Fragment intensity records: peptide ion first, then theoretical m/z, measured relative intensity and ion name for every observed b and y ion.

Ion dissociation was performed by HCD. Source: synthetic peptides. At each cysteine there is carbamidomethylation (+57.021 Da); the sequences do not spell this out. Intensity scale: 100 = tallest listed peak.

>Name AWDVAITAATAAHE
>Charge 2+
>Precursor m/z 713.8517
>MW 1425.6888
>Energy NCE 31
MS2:
(258.1237 49) "b2",
(285.1194 45) "y2",
(356.1565 19) "y3",
(373.1506 100) "b3",
(427.1936 18) "y4",
(472.2191 18) "b4",
(528.2413 17) "y5",
(543.2562 20) "b5",
(585.2935 2) "y12^2",
(599.2784 18) "y6",
(656.3402 3) "b6",
(670.3155 23) "y7",
(757.3879 2) "b7",
(771.3632 53) "y8",
(884.4472 39) "y9",
(955.4843 47) "y10",
(1054.5527 15) "y11",
(1169.5797 28) "y12"
END

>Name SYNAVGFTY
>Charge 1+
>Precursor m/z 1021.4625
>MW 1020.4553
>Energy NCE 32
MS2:
(182.0812 4) "y1",
(251.1026 34) "b2",
(283.1288 24) "y2",
(365.1456 100) "b3",
(430.1973 2) "y3",
(436.1827 92) "b4",
(535.2511 6) "b5",
(586.2871 2) "y5",
(592.2725 7) "b6",
(739.3409 2) "b7"
END

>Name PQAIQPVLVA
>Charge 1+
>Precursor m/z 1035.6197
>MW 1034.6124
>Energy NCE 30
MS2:
(226.1186 55) "b2",
(297.1557 100) "b3",
(302.2074 5) "y3",
(410.2398 74) "b4",
(498.3286 24) "y5",
(538.2984 79) "b5",
(626.3872 10) "y6",
(635.3511 8) "b6",
(734.4196 21) "b7",
(847.5036 19) "b8",
(946.5720 10) "b9"
END

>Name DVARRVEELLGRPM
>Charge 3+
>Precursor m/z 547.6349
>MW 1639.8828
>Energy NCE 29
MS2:
(150.0583 54) "y1",
(215.1026 15) "b2",
(247.1111 100) "y2",
(287.1625 15) "y5^2",
(299.6746 23) "b5^2",
(413.7301 69) "b7^2",
(460.2337 77) "y4",
(478.2514 100) "b8^2",
(534.7935 23) "b9^2",
(573.3177 85) "y5",
(591.3355 31) "b10^2",
(600.3319 15) "y10^2",
(686.4018 54) "y6",
(697.8968 15) "b12^2",
(815.4444 31) "y7"
END

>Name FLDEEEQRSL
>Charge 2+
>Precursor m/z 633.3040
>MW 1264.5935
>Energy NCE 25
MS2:
(219.1339 5) "y2",
(261.1598 31) "b2",
(375.2350 10) "y3",
(376.1867 14) "b3",
(503.2278 2) "y8^2",
(503.2936 11) "y4",
(505.2293 6) "b4",
(524.2407 7) "b8^2",
(559.7698 7) "y9^2",
(567.7567 9) "b9^2",
(632.3362 19) "y5",
(634.2719 5) "b5",
(761.3788 22) "y6",
(763.3145 2) "b6",
(890.4214 19) "y7",
(1005.4484 100) "y8",
(1047.4741 4) "b8",
(1118.5323 8) "y9",
(1134.5062 1) "b9"
END

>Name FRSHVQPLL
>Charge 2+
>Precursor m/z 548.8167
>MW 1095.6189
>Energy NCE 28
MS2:
(245.1860 6) "y2",
(304.1768 1) "b2",
(314.1717 1) "b5^2",
(342.2387 51) "y3",
(378.2010 53) "b6^2",
(426.7274 34) "b7^2",
(470.2973 4) "y4",
(483.2694 33) "b8^2",
(528.2678 8) "b4",
(627.3362 19) "b5",
(755.3947 100) "b6"
END

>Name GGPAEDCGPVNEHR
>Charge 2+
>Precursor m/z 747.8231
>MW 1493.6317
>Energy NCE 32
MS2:
(175.1190 31) "y1",
(212.1030 55) "b3",
(283.1401 22) "b4",
(312.1779 41) "y2",
(412.1827 17) "b5",
(441.2205 13) "y3",
(527.2096 14) "b6",
(555.2634 32) "y4",
(606.7567 11) "y10^2",
(687.2403 8) "b7",
(690.8017 72) "y12^2",
(751.3846 39) "y6",
(808.4060 72) "y7",
(968.4366 98) "y8",
(1083.4636 100) "y9",
(1212.5062 62) "y10",
(1283.5433 23) "y11"
END

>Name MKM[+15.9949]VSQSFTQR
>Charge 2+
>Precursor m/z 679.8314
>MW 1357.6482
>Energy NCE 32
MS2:
(175.1190 18) "y1",
(260.1427 49) "b2",
(303.1775 5) "y2",
(404.2252 13) "y3",
(407.1781 22) "b3",
(506.2466 9) "b4",
(550.2637 4) "y9^2",
(551.2936 9) "y4",
(593.2786 5) "b5",
(614.3112 25) "y10^2",
(638.3256 33) "y5",
(766.3842 29) "y6",
(853.4163 100) "y7",
(952.4847 78) "y8",
(955.4376 2) "b8",
(1099.5200 55) "y9"
END

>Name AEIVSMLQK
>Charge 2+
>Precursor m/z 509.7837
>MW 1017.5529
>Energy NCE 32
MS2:
(147.1128 23) "y1",
(201.0870 100) "b2",
(275.1714 21) "y2",
(314.1711 28) "b3",
(388.2554 20) "y3",
(409.7439 2) "y7^2",
(519.2960 13) "y4",
(606.3279 95) "y5",
(705.3964 82) "y6",
(818.4804 58) "y7",
(947.5230 2) "y8"
END

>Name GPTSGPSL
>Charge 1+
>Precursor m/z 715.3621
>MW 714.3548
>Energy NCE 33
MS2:
(155.0815 25) "b2",
(219.1339 12) "y2",
(256.1292 11) "b3",
(316.1867 100) "y3",
(343.1612 7) "b4",
(373.2082 32) "y4",
(400.1827 10) "b5",
(460.2402 16) "y5",
(497.2354 2) "b6",
(561.2878 2) "y6",
(584.2675 5) "b7",
(658.3406 7) "y7"
END

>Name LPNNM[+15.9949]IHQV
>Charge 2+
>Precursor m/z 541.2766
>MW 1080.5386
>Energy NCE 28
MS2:
(211.1441 7) "b2",
(246.1448 9) "y2",
(325.1870 4) "b3",
(383.2037 11) "y3",
(418.7078 6) "b7^2",
(436.2082 3) "y7^2",
(482.7371 17) "b8^2",
(484.7346 100) "y8^2",
(586.2654 5) "b5",
(643.3232 2) "y5",
(699.3494 3) "b6",
(757.3661 6) "y6",
(836.4083 10) "b7",
(871.4091 18) "y7",
(968.4619 10) "y8"
END

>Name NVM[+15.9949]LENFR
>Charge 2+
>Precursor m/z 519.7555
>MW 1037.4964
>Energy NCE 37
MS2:
(175.1190 22) "y1",
(214.1186 24) "b2",
(322.1874 12) "y2",
(361.1540 12) "b3",
(436.2303 45) "y3",
(565.2729 55) "y4",
(678.3569 100) "y5",
(825.3923 33) "y6"
END

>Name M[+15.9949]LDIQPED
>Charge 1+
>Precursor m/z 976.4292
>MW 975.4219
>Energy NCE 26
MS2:
(261.1267 51) "b2",
(263.0874 10) "y2",
(360.1401 60) "y3",
(376.1537 81) "b3",
(488.1987 27) "y4",
(489.2378 86) "b4",
(601.2828 2) "y5",
(617.2963 100) "b5",
(714.3491 4) "b6",
(843.3917 3) "b7"
END